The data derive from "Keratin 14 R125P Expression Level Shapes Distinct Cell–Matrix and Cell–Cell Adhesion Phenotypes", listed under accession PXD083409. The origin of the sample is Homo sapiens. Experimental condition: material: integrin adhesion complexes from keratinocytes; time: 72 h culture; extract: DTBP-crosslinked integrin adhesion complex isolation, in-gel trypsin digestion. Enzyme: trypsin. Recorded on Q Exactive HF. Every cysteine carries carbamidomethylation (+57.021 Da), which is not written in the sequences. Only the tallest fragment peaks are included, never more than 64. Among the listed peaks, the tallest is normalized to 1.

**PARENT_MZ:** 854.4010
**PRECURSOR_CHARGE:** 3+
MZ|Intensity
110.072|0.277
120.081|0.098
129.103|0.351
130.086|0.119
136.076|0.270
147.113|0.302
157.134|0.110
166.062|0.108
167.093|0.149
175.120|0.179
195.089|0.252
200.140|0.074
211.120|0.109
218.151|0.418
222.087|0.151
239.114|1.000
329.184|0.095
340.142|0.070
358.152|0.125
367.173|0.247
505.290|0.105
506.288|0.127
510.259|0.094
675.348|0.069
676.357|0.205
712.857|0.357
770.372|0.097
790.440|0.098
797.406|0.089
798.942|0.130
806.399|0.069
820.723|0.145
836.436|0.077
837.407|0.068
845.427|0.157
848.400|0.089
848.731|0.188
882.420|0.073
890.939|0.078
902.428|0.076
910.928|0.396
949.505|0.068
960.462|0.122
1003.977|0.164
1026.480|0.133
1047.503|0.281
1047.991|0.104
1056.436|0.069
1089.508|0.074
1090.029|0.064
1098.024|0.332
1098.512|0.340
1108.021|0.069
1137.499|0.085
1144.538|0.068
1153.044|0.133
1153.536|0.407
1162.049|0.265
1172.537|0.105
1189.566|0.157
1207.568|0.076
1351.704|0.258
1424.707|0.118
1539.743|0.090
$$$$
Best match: THQGENNGLAN(+0.98)SIRDSLNEYEAK
Confidence: strong
Other contenders: none found
PTMs: deamidation on N11 | Calculated monoisotopic mass: 2560.1790 Da | Error: +0.9 ppm | Share of listed intensity explained: 58% | Backbone bonds with an ion: 11 of 22 | Source protein: Laminin subunit alpha-3 (LAMA3, Q16787) | Residues: 2012-2034 | Species: Homo sapiens | Residues whose order the peaks leave open: G4-N7, G8-A10, S12-S16, L17-E19
Annotated peaks:
y1: 147.113
y2: 218.151
y4: 510.259
y12: 1424.707
y12^2: 712.857
y13: 1539.743
y13^2: 770.372
y16^2: 890.939
y20^2: 1098.024
y21^2: 1162.049
y22^3: 820.723
b2: 239.114
b3: 367.173
b11: 1137.499
b16^2: 848.400
b19^2: 1026.480
b20^2: 1108.021
b21^2: 1172.537
y1-H2O: 129.103
y1-NH3: 130.086
y2-H2O: 200.140
y3-H2O: 329.184
y10-NH3: 1207.568
y16-NH3^2: 882.420
y20-NH3^2: 1089.508
y21-H2O^2: 1153.044
y21-NH3^2: 1153.536
a2: 211.120
precursor-NH3^3: 848.731
imm(H): 110.072
imm(Y): 136.076